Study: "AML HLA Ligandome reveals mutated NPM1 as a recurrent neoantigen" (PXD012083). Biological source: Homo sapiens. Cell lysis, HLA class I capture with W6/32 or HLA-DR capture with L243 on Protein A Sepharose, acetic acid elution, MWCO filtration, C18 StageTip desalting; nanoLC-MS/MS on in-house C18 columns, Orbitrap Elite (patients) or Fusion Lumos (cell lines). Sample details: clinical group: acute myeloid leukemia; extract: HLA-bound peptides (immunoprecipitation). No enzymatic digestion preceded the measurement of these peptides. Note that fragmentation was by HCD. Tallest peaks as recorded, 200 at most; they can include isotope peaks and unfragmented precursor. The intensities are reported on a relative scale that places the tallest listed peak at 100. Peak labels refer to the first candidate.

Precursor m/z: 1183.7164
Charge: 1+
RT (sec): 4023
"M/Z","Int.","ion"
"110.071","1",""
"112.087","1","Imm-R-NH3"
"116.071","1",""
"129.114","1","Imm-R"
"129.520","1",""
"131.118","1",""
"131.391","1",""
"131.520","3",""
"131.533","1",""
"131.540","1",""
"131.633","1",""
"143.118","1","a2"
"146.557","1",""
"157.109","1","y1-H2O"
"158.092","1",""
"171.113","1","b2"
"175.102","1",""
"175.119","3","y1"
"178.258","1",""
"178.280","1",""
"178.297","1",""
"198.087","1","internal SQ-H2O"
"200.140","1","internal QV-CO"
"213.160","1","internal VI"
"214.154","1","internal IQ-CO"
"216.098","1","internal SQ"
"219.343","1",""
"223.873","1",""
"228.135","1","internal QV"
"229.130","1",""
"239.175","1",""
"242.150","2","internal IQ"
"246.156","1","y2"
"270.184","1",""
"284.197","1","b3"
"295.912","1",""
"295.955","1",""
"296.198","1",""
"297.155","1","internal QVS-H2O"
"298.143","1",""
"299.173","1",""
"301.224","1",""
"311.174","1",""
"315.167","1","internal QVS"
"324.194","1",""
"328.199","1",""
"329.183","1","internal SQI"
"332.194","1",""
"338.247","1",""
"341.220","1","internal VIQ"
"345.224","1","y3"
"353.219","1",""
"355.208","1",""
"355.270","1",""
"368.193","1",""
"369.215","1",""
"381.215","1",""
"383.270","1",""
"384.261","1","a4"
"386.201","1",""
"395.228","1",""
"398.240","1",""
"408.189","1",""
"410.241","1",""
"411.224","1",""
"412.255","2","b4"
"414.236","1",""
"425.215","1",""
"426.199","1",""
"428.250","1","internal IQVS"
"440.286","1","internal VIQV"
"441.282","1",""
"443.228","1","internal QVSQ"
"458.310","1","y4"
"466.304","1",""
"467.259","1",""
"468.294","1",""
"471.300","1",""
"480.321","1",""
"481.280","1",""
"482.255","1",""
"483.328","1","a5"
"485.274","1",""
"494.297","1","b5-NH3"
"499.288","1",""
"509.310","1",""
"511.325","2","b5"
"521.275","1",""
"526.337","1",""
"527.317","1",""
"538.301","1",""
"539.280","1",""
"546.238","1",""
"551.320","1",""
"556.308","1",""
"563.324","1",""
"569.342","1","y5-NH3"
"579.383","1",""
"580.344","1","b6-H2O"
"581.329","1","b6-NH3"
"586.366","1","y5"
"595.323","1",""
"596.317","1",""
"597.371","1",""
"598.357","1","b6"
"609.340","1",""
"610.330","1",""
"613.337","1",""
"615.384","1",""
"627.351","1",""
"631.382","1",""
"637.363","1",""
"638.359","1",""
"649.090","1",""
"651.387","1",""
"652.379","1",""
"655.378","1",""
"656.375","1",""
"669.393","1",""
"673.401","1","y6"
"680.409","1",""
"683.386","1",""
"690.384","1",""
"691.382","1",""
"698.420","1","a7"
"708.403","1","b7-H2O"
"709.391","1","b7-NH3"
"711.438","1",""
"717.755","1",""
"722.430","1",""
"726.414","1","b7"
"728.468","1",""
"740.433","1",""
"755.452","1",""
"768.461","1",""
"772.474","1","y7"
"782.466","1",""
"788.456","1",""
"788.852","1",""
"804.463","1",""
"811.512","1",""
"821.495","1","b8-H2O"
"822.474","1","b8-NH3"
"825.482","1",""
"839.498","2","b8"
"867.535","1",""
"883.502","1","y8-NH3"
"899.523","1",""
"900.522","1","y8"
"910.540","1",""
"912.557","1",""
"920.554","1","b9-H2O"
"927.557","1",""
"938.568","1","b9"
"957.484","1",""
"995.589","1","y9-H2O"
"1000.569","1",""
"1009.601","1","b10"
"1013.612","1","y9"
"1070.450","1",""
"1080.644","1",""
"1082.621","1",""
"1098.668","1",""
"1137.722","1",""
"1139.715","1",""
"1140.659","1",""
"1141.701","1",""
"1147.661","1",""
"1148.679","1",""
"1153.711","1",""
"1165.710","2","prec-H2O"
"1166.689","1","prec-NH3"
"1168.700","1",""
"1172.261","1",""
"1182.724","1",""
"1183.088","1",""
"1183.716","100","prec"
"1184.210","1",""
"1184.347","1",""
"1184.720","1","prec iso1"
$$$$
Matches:
1. AVIQVSQIVAR (confidence 0.99)
Formula: C52H94N16O15; Share of listed intensity explained: 84%; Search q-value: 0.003; Protein: L-xylulose reductase (DCXR, Q7Z4W1); Species: Homo sapiens; Precursor neutral mass: 1182.709 Da; Order taken from the database: A1-V2